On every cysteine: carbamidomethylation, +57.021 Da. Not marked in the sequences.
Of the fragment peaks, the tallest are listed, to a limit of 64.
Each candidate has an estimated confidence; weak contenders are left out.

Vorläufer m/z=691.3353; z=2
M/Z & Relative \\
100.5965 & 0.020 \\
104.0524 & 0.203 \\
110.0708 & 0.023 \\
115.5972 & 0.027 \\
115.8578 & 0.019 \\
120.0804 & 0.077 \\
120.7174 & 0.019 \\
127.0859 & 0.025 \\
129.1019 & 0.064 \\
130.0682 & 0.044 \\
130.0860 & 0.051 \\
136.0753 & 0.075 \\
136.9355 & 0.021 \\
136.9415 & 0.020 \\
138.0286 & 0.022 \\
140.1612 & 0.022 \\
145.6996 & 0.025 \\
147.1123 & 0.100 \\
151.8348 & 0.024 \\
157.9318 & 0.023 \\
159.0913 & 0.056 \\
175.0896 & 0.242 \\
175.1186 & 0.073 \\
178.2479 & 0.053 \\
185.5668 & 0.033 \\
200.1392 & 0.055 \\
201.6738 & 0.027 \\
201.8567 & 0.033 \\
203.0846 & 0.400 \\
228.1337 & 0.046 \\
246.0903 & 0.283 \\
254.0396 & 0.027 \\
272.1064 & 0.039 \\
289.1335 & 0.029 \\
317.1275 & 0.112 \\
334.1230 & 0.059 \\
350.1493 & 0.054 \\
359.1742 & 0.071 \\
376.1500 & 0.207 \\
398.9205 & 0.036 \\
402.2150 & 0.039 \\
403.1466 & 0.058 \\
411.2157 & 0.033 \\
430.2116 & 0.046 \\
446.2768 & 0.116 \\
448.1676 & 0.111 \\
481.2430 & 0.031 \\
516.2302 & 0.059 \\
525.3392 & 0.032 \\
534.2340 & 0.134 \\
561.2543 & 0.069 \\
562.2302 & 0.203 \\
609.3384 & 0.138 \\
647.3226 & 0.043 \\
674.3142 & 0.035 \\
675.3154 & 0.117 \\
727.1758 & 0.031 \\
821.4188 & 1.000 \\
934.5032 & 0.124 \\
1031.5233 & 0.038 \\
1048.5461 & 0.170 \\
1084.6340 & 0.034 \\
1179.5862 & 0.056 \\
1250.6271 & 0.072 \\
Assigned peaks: y1+ +K 147.1123; y3+ +WI 446.2768; y4+ +Y 609.3384; y6+ +PD 821.4188; y6++ 411.2157; y7+ +I 934.5032; y8+ +N 1048.5461; y9+ +M 1179.5862; y10+ +A 1250.6271; b2+ +MA 203.0846; b3+ +M 334.1230; b4+ +N 448.1676; b5+ +I 561.2543; y1-H2O+ 129.1019; y1-NH3+ 130.0860; y8-NH3+ 1031.5233; a2+ 175.0896; internal-NI-CO 200.1392; internal-NI 228.1337; internal-MN 246.0903; internal-AMN 317.1275; internal-YW 350.1493; internal-MNI 359.1742; internal-PDY 376.1500; internal-AMNI 430.2116; internal-PDYW 562.2302; internal-PDYWI 675.3154; immonium M 104.0524; immonium Y 136.0753; immonium W 159.0913
Suggested sequence: MAMNIPDYWIK
ID confidence: 0.99
Alternative assignments: none close
Modifications: none | Formula: C64H96N14O16S2 | Calculated monoisotopic mass: 1380.6570 Da | Mass error: -0.7 ppm | Bond coverage: 8 of 10 | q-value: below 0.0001 | Order taken from the database: P6-D7, W9-I10

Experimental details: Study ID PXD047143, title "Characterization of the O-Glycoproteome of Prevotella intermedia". The sample was taken from Prevotella intermedia ATCC 25611 = DSM 20706. Recorded for this sample: strain: ATCC 25611. The proteins underwent trypsin digestion. Instrument: Orbitrap Fusion Lumos.